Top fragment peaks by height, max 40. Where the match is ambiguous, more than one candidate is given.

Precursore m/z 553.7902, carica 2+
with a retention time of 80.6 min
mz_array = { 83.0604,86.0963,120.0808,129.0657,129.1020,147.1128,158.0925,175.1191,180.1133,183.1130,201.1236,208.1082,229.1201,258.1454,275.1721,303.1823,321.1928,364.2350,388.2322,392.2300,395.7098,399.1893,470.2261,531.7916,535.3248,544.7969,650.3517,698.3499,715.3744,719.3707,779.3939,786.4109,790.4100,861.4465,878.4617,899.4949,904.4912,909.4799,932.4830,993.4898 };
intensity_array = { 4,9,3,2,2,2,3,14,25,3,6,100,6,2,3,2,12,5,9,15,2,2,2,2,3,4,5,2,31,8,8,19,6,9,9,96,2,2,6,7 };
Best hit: LDVEDFLQK [0.99]
PTMs: none
Monoisotopic mass: 1105.5655 Da
Mass error: +0.3 ppm
Explained intensity: 14%
Cleavages seen: 7 of 8
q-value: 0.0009
Protein's organism: Pisum sativum
Peak annotations: 86.0963 immonium L/I, 120.0808 immonium F, 129.1020 y1-H2O+, 147.1128 y1+, 201.1236 a2+, 229.1201 b2+, 258.1454 y2-NH3+, 275.1721 y2+, 535.3248 y4+, 650.3517 y5+, 779.3939 y6+, 878.4617 y7+, 993.4898 y8+

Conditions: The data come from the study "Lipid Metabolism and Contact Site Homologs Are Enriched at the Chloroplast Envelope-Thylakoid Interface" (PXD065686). Sample source (organism): Lathyrus oleraceus. Conditions of this sample: material: chloroplast membrane fraction; extract: sucrose gradient membrane fraction, in-gel tryptic digest. Enzymatic digestion was performed using trypsin. Acquisition instrument: Orbitrap Eclipse.